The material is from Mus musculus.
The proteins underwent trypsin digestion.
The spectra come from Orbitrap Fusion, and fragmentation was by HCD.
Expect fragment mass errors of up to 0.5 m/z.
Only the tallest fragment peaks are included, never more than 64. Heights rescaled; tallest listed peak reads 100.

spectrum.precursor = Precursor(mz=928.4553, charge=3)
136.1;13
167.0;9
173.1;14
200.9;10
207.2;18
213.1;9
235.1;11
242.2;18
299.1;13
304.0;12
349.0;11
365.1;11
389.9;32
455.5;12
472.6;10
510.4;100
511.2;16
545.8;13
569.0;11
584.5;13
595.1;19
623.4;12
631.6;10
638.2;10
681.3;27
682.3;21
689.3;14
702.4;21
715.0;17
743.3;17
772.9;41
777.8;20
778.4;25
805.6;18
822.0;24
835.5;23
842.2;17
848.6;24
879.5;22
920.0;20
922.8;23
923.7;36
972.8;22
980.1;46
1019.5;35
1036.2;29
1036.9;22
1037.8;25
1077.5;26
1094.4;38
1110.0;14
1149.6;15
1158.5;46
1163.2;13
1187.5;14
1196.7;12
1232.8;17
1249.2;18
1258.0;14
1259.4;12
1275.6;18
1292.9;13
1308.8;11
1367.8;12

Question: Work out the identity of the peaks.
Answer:
* 510.4 = y11++
* 1158.5 = y24++
* 980.1 = y21++
* 1094.4 = y23++
* 1019.5 = y11
* 389.9 = y8++ or y4
* 681.3 = y7
* 778.4 = y8
* 835.5 = y9
* 1036.9 = y22++
* 207.2 = a2
* 1275.6 = y26++
* 1187.5 = y13
* 545.8 = y12++
* 584.5 = y6
* 235.1 = b2
* 167.0 = y3++

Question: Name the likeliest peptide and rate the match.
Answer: SFSM(ox)QDLTTIRGDGAPAPSGPPPPGTGR, high

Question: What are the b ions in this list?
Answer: b2.

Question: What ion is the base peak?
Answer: The peak at m/z 510.4 is y11++: the last 11 residues (PSGPPPPGTGR), charge 2+.